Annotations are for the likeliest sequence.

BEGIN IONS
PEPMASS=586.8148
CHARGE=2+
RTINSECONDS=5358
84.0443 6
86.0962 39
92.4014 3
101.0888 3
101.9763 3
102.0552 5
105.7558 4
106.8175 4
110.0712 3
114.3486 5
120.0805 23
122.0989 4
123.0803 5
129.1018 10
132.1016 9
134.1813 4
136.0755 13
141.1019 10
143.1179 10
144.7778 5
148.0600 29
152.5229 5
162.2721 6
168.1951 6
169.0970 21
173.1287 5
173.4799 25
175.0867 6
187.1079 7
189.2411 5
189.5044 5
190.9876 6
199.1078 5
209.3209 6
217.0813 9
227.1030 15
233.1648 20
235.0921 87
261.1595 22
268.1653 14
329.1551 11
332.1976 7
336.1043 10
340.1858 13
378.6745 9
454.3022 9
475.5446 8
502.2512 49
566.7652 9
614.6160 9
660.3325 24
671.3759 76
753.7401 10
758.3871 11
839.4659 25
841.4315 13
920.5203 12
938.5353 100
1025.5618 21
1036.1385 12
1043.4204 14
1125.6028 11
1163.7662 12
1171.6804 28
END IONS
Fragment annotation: 148.0600 is y1 +E, 235.0921 is y2 +S, 502.2512 is y5 +PAV, 841.4315 is y8 +PEL, 261.1595 is b2 +FL, 332.1976 is b3 +A, 671.3759 is b6 +PEL, 839.4659 is b8 +PA, 938.5353 is b9 +V, 1025.5618 is b10 +S, 217.0813 is y2-H2O, 920.5203 is b9-H2O, 233.1648 is a2, 141.1019 is internal-AP-CO, 169.0970 is internal-AP, 187.1079 is internal-VS, 199.1078 is internal-PE-CO, 227.1030 is internal-PE, 268.1653 is internal-PAV, 340.1858 is internal-PEL, 84.0443 is immonium E-H2O, 86.0962 is immonium L/I, 102.0552 is immonium E, 120.0805 is immonium F
Putative IDs:
* FLAPELPAVSE: 99%
Elemental formula: C55H85N11O17 | Monoisotopic mass: 1171.6125 Da | Precursor mass error: +2.2 ppm | Cleavages seen: 6 of 10 | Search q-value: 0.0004 | Taxon: Homo sapiens | Order taken from the database: F1-L2, P4-L6, P7-A8

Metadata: The sample is from Homo sapiens. The sample: run type: fraction series; strain: SK-N-MC expressing HLA-A*02:01; material: cells; health: Ewing sarcoma; treatment: untreated; extract: HLA class I peptides (bb7.2 immunoprecipitation); fraction: 5. The samples were not digested with a protease. Run on Orbitrap Fusion.